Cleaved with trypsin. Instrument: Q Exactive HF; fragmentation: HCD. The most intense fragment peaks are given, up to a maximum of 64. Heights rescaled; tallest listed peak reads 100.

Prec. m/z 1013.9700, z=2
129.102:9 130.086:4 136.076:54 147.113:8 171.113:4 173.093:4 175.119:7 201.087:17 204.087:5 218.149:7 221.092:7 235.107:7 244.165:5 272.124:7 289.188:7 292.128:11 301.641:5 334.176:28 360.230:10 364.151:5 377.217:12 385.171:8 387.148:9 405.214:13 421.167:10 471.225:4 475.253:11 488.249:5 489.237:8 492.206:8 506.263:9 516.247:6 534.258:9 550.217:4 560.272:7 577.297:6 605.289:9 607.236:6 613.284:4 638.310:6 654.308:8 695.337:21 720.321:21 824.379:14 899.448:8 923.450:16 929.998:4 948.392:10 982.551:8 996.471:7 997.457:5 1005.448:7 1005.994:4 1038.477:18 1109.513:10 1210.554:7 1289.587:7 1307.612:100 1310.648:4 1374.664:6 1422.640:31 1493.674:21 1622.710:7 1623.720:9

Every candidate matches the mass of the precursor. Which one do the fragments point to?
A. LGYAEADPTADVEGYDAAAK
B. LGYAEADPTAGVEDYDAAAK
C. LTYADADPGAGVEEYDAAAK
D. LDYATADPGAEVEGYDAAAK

Candidate A: LGYAEADPTADVEGYDAAAK. Matched b and y ions: 22 for A, 20 for B, 6 for C and 9 for D.

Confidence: confident
Assignments: y1-H2O = 129.102, y1-NH3 = 130.086, imm Y = 136.076, y1 = 147.113, b2 = 171.113, int. TA = 173.093, int. AE = 201.087, y2 = 218.149, int. GY = 221.092, int. YA = 235.107, int. AEA = 272.124, y3 = 289.188, int. GYA = 292.128, b3 = 334.176, int. YAE = 364.151, a4 = 377.217, int. ADPT = 385.171, b4 = 405.214, y5 = 475.253, a5 = 506.263, b5-H2O = 516.247, b5 = 534.258, a6 = 577.297, b6 = 605.289, int. PTADVE = 613.284, y6 = 638.310, y13++ = 654.308, y7 = 695.337, b7 = 720.321, y8 = 824.379, y9 = 923.450, precursor-NH3++ = 1005.448, y10 = 1038.477, y11 = 1109.513, y12 = 1210.554, y13 = 1307.612, y14 = 1422.640, y15 = 1493.674, y16 = 1622.710, y16 13C = 1623.720